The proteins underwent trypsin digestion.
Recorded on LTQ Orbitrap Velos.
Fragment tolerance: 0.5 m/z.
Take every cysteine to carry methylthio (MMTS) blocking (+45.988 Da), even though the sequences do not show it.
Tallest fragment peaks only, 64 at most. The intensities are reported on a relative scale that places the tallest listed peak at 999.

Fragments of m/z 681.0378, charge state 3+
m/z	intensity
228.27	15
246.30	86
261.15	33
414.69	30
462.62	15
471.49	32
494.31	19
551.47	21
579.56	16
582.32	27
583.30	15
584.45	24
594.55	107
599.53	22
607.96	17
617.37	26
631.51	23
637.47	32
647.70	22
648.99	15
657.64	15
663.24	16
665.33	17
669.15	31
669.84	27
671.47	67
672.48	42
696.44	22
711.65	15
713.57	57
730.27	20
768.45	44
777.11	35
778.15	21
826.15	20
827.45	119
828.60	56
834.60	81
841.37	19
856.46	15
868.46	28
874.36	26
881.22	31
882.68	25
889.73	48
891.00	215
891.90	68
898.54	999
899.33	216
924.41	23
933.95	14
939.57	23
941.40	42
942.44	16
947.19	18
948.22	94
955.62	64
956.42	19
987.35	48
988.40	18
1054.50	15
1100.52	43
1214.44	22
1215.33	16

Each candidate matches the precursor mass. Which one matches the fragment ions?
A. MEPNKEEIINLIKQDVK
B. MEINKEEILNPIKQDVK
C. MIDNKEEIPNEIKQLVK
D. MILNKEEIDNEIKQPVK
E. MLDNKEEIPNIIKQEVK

B: MEINKEEILNPIKQDVK. Series b and y, matched ions: 11 for A, 25 for B, 9 for C, 9 for D and 8 for E.

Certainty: 99%
Annotated peaks: 246.30: y2, 617.37: y5, 730.27: y6, 827.45: y7, 941.40: y8, 584.45: y10^2, 834.60: y14^2, 891.00: y15^2, 594.55: y15^3, 955.62: y16^2, 261.15: b2, 874.36: b7, 987.35: b8, 1100.52: b9, 1214.44: b10, 777.11: b13^2, 898.54: b15^2, 948.22: b16^2, 828.60: y7 iso1, 942.44: y8 iso1, 988.40: b8 iso1, 1215.33: b10 iso1